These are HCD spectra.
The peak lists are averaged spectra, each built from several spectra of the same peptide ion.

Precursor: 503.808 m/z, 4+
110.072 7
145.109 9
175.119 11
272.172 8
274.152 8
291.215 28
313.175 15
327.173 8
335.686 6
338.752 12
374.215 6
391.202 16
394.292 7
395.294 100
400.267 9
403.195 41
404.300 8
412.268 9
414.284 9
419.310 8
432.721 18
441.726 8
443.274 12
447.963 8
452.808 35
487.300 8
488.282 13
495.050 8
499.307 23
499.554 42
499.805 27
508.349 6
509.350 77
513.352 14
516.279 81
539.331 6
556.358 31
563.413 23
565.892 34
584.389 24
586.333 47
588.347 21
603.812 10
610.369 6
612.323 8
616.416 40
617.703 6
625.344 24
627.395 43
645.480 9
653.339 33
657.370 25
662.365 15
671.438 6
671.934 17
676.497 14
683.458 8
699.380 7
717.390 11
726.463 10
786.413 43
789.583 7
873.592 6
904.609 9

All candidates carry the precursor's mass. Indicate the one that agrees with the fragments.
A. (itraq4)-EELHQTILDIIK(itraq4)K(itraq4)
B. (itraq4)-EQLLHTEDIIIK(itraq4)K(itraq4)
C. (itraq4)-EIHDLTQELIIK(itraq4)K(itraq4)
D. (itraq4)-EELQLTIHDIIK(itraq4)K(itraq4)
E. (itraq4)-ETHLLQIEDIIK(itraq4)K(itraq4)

Choice A, (itraq4)-EELHQTILDIIK(itraq4)K(itraq4).

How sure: confident, 99%
Fragment ions: 110.072 immonium H, 145.109 whole tag, 274.152 b1, 291.215 y1, 327.173 b4++, 338.752 y3++, 391.202 b5++, 395.294 y4++, 403.195 b2, 432.721 b6-H2O++, 441.726 b6++, 452.808 y5++, 488.282 a3, 499.307 parent-H2O++++, 499.554 parent-NH3++++, 499.805 parent-NH3++++ M+1, 509.350 y6++, 516.279 b3, 563.413 y2, 565.892 y7++, 603.812 b9-NH3++, 612.323 b9++, 616.416 y8++, 625.344 a4, 653.339 b4, 671.438 y9-H2O++, 671.934 y9-NH3++, 676.497 y3, 789.583 y4, 904.609 y5